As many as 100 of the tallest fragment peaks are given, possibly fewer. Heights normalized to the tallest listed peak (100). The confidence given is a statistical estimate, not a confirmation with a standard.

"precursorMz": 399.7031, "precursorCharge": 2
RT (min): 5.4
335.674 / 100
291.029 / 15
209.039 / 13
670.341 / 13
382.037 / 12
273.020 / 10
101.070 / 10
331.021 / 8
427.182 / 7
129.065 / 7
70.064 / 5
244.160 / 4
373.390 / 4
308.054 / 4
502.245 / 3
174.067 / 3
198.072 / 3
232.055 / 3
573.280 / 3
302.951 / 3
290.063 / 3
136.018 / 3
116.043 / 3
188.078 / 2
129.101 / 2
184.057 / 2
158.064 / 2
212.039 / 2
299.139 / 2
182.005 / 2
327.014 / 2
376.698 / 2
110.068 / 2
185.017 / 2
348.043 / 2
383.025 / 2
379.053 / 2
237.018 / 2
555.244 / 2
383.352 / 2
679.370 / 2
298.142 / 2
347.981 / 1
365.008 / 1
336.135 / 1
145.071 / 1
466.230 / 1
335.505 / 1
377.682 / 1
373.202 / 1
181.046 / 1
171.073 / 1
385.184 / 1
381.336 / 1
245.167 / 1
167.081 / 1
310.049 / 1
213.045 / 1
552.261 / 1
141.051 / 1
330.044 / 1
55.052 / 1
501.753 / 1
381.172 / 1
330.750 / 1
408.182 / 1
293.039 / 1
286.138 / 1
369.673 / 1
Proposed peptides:
1. QPEEAPK (tentative, 55%)
2. something else (tentative, 45%)
Peaks accounted for:
- imm. P, 70.064
- a1, 101.070
- y1-H2O, 129.101
- internal EAP, 298.142
- y6 2+, 335.674
- internal PEEA, 427.182
- b5, 555.244
- y5, 573.280
- y6, 670.341

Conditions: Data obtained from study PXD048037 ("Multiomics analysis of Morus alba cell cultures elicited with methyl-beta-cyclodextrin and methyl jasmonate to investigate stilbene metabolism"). Source organism: Morus alba. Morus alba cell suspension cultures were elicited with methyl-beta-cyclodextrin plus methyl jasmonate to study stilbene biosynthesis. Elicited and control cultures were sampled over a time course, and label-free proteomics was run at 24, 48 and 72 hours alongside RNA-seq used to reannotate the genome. Sample conditions: material: suspension culture cells; extract: total protein, phenol extraction, tryptic digest. The digesting enzyme was trypsin. Acquired on 6550 iFunnel Q-TOF LC/MS with CID.